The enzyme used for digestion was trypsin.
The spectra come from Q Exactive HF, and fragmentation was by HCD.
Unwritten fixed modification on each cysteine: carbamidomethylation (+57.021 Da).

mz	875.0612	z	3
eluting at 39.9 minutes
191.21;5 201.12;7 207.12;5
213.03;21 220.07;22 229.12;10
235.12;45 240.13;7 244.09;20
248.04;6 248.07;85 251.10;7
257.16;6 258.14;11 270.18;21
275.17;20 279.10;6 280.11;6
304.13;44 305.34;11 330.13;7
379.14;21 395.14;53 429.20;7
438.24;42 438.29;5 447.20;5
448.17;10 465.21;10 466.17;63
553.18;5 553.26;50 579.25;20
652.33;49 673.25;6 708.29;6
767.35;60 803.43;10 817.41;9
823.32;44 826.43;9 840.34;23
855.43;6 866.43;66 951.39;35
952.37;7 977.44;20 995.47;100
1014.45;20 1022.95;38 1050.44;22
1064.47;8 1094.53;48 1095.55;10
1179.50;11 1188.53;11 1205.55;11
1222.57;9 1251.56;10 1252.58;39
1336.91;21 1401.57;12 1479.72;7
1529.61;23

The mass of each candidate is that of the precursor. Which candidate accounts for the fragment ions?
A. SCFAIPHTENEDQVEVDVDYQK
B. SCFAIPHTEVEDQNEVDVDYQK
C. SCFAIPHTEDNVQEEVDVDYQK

Candidate A: SCFAIPHTENEDQVEVDVDYQK. The matched b and y ions number 15 for A, 12 for B and 13 for C.

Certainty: 99%
Marked peaks: 201.12 -> VE-28 internal, 207.12 -> PH-28 internal, 220.07 -> a2, 229.12 -> VE internal, 235.12 -> PH internal, 244.09 -> EN internal, 248.07 -> b2, 251.10 -> DY-28 internal, 257.16 -> y2-18, 258.14 -> y2-17, 275.17 -> y2, 279.10 -> DY internal, 330.13 -> DVD internal, 379.14 -> CFA internal, 395.14 -> b3, 429.20 -> VDVD internal, 438.24 -> y3, 448.17 -> b4-18, 465.21 -> PHTE internal, 466.17 -> b4, 553.26 -> y4, 579.25 -> b5, 652.33 -> y5, 708.29 -> PHTENE internal, 767.35 -> y6, 866.43 -> y7, 977.44 -> y8-18, 995.47 -> y8, 1014.45 -> y17-17^2, 1022.95 -> y17^2, 1094.53 -> y9, 1205.55 -> y10-17, 1401.57 -> b12, 1529.61 -> b13